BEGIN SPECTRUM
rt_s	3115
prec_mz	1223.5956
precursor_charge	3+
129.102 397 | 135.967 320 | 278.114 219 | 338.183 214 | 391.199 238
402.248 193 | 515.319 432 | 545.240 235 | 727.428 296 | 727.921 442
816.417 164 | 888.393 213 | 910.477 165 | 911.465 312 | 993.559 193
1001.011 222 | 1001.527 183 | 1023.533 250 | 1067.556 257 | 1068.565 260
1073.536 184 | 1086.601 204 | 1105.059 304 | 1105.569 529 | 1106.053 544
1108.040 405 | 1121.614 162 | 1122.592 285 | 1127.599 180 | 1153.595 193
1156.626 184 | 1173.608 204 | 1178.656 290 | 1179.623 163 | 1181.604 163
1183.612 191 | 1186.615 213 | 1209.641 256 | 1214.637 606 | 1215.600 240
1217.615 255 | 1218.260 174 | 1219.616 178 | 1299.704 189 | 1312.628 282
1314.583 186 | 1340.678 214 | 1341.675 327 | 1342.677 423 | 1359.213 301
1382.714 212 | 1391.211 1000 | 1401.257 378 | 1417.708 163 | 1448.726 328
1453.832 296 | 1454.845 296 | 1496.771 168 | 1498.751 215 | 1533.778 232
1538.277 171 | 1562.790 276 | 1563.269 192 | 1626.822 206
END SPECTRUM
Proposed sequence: GMENLDLDPSLDDIHM(+15.99)VIESELIKELGEDVAGR
Conf.: 90%
Elemental formula: C155H254N40O58S2
Error: +1.4 ppm
Explained intensity: 26%
Bonds covered: 8 of 32
Protein match: Argininosuccinate lyase (argH, O74026)
Residues: 70-102
Taxon: Methanococcus maripaludis
Observed mass: 3667.765 Da
Order not shown by the fragments: G1-L5, D6-L7, S10-D13, I14-E21, L22-E25, L26-D29, V30-R33
Fragment ions: 402.25: y4; 545.24: b5; 816.42: y8; 888.39: b8; 1127.60: y20++; 1217.62: parent-H2O+++; 1299.70: y12; 1342.68: y24++; 1359.21: y25-CH4SO++; 1382.71: y25-NH3++; 1391.21: y25++; 1448.73: y26++; 1496.77: y27-NH3++; 1498.75: y14-NH3; 1562.79: y28++; 1626.82: y15-H2O

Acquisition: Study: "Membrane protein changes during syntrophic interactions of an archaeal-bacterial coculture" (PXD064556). The study's record names Nitratidesulfovibrio vulgaris str. Hildenborough and Methanococcus maripaludis S2. Recorded for this sample: treatment: monoculture; material: whole cells; medium: CCMA medium, anaerobic, 37 °C; time: stationary phase. The protein sample was treated with trypsin for digestion. Fragmentation: HCD; instrument: Orbitrap Exploris 480.